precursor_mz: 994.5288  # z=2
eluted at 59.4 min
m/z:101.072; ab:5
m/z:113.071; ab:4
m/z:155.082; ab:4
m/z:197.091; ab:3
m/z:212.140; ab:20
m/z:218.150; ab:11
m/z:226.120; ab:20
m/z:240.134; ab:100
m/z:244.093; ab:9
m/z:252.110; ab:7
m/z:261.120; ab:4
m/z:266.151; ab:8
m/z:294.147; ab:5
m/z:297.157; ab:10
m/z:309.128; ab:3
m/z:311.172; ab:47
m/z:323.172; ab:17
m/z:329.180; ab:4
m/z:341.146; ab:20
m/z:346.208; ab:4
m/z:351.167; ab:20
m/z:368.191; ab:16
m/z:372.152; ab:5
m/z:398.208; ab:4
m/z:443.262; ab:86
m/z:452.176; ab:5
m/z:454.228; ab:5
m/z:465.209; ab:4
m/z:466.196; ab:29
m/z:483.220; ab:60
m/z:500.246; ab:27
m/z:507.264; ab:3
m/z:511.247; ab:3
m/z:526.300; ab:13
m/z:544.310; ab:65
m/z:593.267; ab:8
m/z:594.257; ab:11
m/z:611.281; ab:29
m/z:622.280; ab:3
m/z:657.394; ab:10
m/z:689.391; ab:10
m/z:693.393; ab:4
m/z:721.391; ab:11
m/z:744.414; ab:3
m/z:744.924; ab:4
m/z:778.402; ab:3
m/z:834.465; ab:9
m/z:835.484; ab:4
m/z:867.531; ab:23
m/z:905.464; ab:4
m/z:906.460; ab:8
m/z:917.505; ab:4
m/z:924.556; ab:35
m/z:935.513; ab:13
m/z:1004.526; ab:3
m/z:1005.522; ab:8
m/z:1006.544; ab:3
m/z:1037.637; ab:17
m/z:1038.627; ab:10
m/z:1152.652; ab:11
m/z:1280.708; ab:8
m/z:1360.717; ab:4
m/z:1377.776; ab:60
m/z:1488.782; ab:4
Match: [+26.0157]-VNAGDQPGADLGPLITPQAK, probability 0.85 or another sequence or form, probability 0.15
Modifications: an acetaldehyde adduct on the N-terminus; Mass error: +2.8 ppm; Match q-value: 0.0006; Organism: Homo sapiens; Precursor neutral mass: 1987.043 Da
Assignments:
- 101.072: immonium Q
- 155.082: int PG
- 212.140: a2
- 218.150: y2
- 226.120: int QP
- 240.134: b2
- 244.093: int DQ
- 294.147: b3-NH3
- 297.157: int PQA
- 311.172: b3
- 329.180: y3-NH3
- 341.146: int DQP
- 346.208: y3
- 351.167: b4-NH3
- 368.191: b4
- 372.152: int AGDQ
- 443.262: y4
- 454.228: int PGADL
- 465.209: b5-H2O
- 466.196: b5-NH3
- 483.220: b5
- 526.300: y5-H2O
- 544.310: y5
- 593.267: b6-H2O
- 594.257: b6-NH3
- 611.281: b6
- 657.394: y6
- 689.391: y14++
- 744.414: y15-H2O++
- 867.531: y8
- 924.556: y9
- 1037.637: y10
- 1377.776: y14

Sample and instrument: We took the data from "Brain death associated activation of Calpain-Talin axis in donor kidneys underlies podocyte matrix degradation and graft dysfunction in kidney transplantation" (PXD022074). Sample: Homo sapiens. Recorded for this sample: run type: fraction series; material: kidney cortex biopsy, pooled; fraction: gel slice 13. The protein sample was treated with trypsin for digestion. Source instrument: Q Exactive HF.